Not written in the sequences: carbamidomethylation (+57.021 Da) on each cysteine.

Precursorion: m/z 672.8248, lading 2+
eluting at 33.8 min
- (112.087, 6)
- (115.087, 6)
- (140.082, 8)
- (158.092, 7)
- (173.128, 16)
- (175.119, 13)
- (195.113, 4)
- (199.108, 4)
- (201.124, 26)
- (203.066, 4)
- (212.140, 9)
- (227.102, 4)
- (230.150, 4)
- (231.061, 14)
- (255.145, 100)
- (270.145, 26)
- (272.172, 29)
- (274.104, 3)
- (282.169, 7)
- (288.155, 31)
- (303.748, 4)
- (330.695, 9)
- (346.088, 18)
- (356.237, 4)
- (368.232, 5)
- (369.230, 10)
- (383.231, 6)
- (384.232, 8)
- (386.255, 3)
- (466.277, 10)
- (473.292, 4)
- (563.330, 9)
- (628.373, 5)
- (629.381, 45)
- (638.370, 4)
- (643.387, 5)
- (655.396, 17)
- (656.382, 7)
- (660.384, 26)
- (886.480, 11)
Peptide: DDDIPEPPPPPR (0.99)
Monoisotopic mass: 1343.6357 Da; Mass error: -0.5 ppm; Bonds covered: 8 of 11; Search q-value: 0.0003; Precursor neutral mass: 1343.635 Da
Ion assignments: Imm-R-NH3 (112.087), y1-NH3 (158.092), y1 (175.119), internal PP (195.113), internal PE-CO (199.108), a2 (203.066), internal PE (227.102), b2 (231.061), y2-NH3 (255.145), y2 (272.172), y6(2+) (330.695), b3 (346.088), y4 (466.277), y5 (563.330), y6 (660.384), y8 (886.480)

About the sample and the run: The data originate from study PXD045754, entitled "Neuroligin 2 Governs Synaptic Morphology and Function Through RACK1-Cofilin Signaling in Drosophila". Source organism: Drosophila melanogaster. The study asks how Drosophila Neuroligin 2 (DNlg2) controls F-actin assembly at the neuromuscular junction. Mass spectrometry was used to find DNlg2-interacting proteins. One experiment used GFP-Trap pull-down of EGFP-tagged DNlg2 against a GFP-only control. The other used GST pull-downs of the extracellular and intracellular DNlg2 fragments incubated with adult fly head lysate. Conditions of this sample: extract: affinity pull-down. The digestion used trypsin. Acquisition: HCD on Q Exactive.